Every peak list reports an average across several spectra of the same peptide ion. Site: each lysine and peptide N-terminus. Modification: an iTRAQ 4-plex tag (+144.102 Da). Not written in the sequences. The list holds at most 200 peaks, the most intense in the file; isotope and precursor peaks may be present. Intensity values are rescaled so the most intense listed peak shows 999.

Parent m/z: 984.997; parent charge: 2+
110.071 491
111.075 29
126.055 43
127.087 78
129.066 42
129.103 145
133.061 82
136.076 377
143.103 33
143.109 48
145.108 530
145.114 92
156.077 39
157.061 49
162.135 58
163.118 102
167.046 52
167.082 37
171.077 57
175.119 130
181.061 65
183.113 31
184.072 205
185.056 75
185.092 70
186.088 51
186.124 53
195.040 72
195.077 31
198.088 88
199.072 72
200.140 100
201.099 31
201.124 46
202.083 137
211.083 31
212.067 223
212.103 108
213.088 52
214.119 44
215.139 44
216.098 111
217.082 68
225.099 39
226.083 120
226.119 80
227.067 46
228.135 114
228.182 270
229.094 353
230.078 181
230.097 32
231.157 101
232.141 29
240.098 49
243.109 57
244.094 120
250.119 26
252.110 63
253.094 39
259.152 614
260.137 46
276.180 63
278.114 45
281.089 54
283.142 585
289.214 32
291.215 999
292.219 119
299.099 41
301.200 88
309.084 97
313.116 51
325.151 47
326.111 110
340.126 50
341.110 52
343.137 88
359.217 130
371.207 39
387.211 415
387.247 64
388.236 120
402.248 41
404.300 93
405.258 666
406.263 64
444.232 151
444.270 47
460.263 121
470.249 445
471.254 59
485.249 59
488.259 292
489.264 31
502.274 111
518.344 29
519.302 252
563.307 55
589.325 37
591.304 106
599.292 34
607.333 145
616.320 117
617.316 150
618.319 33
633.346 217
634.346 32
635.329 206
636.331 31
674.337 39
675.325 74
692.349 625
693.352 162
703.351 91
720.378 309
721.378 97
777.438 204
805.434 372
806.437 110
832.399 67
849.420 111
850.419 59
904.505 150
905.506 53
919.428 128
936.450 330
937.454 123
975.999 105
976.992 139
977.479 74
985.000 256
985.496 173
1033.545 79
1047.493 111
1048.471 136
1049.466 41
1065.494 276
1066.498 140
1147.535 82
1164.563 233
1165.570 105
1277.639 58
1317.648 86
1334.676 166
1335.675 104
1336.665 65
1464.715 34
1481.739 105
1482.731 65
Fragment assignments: 291.215 y1 +K, 405.258 y2 +N, 519.302 y3 +N, 633.346 y4 +N, 720.378 y5 +S, 849.420 y6 +E, 936.450 y7 +S, 1065.494 y8 +E, 1164.563 y9 +V, 1277.639 y10 +L, 1334.676 y11 +G, 1481.739 y12 +F, 259.152 b1 +N, 387.211 b2 +Q, 488.259 b3 +T, 635.329 b4 +F, 692.349 b5 +G, 805.434 b6 +L, 904.505 b7 +V, 1033.545 b8 +E, 387.247 y2-H2O, 388.236 y2-NH3, 502.274 y3-NH3, 616.320 y4-NH3, 703.351 y5-NH3, 832.399 y6-NH3, 919.428 y7-NH3, 1047.493 y8-H2O, 1048.471 y8-NH3, 1147.535 y9-NH3, 1317.648 y11-NH3, 1464.715 y12-NH3, 470.249 b3-H2O, 617.316 b4-H2O, 674.337 b5-H2O, 675.325 b5-NH3, 231.157 a1, 359.217 a2, 460.263 a3, 607.333 a4, 777.438 a6, 975.999 p-H2O++, 985.000 p++, 184.072 int SN-H2O, 199.072 int ES-H2O, 201.099 int NN-CO, 202.083 int SN, 217.082 int ES, 229.094 int NN, 343.137 int NNN, 145.108 intact tag, 230.097 int NN 13C, 292.219 y1 13C, 406.263 y2 13C, 471.254 b3-H2O 13C, 489.264 b3 13C, 618.319 b4-H2O 13C, 634.346 y4 13C, 636.331 b4 13C, 693.352 b5 13C, 721.378 y5 13C, 806.437 b6 13C, 850.419 y6 13C, 905.506 b7 13C, 937.454 y7 13C, 985.496 p++ 13C, 1049.466 y8-NH3 13C, 1066.498 y8 13C, 1165.570 y9 13C, 1335.675 y11 13C, 1336.665 y11 13C2, 1482.731 y12 13C
First choice: NQTFGLVESESNNNK (very strong, 99%)
Mods: only the fixed ones; Formula: C77[13C]6H133N23[15N]2O30; Calculated monoisotopic mass: 1967.9792 Da; Share of listed intensity explained: 65%; Source protein: Plasmepsin X (PMX, Q8IAS0)

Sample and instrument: The sample was sourced from Plasmodium falciparum. The experiment used HCD for fragmentation.